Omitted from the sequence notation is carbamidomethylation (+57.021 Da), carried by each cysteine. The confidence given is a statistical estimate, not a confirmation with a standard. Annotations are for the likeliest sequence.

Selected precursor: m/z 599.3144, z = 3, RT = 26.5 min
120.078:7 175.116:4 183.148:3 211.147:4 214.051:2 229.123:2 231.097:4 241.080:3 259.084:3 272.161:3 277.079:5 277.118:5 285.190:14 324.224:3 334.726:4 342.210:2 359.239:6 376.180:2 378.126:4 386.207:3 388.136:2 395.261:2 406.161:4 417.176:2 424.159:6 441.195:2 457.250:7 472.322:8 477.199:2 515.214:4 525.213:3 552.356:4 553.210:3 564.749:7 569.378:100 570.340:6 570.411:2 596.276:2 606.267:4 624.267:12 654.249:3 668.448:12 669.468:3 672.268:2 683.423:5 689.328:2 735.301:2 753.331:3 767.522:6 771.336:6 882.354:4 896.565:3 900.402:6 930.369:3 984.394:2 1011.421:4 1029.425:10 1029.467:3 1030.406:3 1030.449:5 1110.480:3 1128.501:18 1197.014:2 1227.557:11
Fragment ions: y1 = 175.12, y3 = 359.24, y4 = 472.32, y5 = 569.38, y5++ = 285.19, y6 = 668.45, y6++ = 334.73, y7 = 767.52, y8 = 896.57, b4 = 477.20, b5 = 624.27, b6 = 771.34, b8 = 1029.43, b9 = 1128.50, b10 = 1227.56, y2-NH3 = 229.12, y3-NH3 = 342.21, y5-NH3 = 552.36, b5-H2O = 606.27, b6-H2O = 753.33, b7-H2O = 882.35, b8-H2O = 1011.42, b9-H2O = 1110.48, a5 = 596.28, int PL-CO = 183.15, int PL = 211.15, int EF = 277.12, int PLL = 324.22, int TM[+15.9949]E = 378.13, int PLLA = 395.26, int FEE = 406.16, int M[+15.9949]EF = 424.16, F immonium = 120.08
Proposed sequence: VTM[+15.9949]EFFEEVVPLLAR
Confidence in the match: very high, 99%
Could also be: none in contention
Mods: oxidation on M3
Chemical formula: C83H130N18O24S
Theoretical neutral mass: 1794.9226 Da
Precursor error: -0.7 ppm
Explained intensity: 72%
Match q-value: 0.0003
Measured neutral mass: 1794.921 Da
Order not fixed by the main ion series: V1-E4, L13-A14

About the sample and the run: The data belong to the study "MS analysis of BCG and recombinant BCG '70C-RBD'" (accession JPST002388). Sample details: organism: Mycobacterium bovis BCG; medium: Sauton medium; extract: SDS-PAGE gel band, in-gel trypsin digest. The enzyme used for digestion was trypsin. MS used: TripleTOF 5600.